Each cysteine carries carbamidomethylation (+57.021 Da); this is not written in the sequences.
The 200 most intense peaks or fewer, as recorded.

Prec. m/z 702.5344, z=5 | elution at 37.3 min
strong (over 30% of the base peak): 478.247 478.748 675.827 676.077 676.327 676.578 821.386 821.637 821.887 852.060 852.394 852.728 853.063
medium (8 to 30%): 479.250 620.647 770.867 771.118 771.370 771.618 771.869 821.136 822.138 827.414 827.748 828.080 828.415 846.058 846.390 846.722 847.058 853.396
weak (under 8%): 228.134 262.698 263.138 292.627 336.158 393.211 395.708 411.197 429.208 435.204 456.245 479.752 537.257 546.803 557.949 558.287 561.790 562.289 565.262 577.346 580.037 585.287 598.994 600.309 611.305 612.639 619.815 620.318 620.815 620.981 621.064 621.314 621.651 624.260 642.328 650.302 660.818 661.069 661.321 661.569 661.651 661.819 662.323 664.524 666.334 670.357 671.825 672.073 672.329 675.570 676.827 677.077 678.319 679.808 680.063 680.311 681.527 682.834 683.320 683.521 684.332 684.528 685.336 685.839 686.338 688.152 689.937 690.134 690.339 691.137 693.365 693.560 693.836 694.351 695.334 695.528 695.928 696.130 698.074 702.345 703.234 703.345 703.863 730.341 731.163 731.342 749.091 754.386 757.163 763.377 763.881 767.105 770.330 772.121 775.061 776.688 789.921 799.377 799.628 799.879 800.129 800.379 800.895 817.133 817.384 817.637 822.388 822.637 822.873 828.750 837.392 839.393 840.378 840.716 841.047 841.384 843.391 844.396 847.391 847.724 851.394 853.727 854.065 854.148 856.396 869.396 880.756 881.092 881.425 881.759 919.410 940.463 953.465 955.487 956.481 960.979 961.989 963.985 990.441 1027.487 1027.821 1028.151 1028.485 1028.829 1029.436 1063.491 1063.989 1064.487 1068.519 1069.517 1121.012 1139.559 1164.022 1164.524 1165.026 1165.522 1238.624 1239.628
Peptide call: VQSNPDEVCPAGWKPGDKTM[Oxidation]KPDPKGSKEYF
Estimated confidence: high
Calculated monoisotopic mass: 3507.6439 Da
Mass error: -2.4 ppm
Intensity explained: 39%
Cleavages seen: 8 of 30
Order not shown by the fragments: V1-Q2, S3-N4, P5-E7, P10-D17, K18-D23, P24-K25, G26-F31
Ions assigned: 730.341 is y6; 955.487 is y8 +PK; 478.247 is y8^2; 557.949 is y14^3; 827.414 is y22^3; 880.756 is y23^3 +C; 1027.487 is y27^3; 228.134 is b2 +VQ; 429.208 is b4 +SN; 770.330 is b7 +PDE; 869.396 is b8 +V; 1029.436 is b9 +C; 919.410 is b17^2; 852.060 is b23^3; 763.377 is y13-18^2; 411.197 is b4-18; 624.260 is b6-17; 851.394 is b8-18; 478.748 is y8^2 M+1; 479.250 is y8^2 M+2; 479.752 is y8^2 M+3; 558.287 is y14^3 M+1; 731.342 is y6 M+1; 763.881 is y13-18^2 M+1; 827.748 is y22^3 M+1; 828.080 is y22^3 M+2; 828.415 is y22^3 M+3; 852.394 is b23^3 M+1; 852.728 is b23^3 M+2; 853.063 is b23^3 M+3; 881.092 is y23^3 M+1; 881.425 is y23^3 M+2; 881.759 is y23^3 M+3; 1027.821 is y27^3 M+1; 1028.151 is y27^3 M+2; 1028.485 is y27^3 M+3

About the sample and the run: Sample origin: Chlamydomonas reinhardtii. Sample details: run type: fraction series; strain: UTEX 90; material: whole-cell native extract; treatment: DSSO crosslinking (0.5 mM, 1 hour); extract: size exclusion chromatography fraction of native extract; fraction: SEC fraction 19. Proteins were digested with chymotrypsin. Fragmentation was carried out by CID, with Orbitrap Fusion Lumos as the instrument.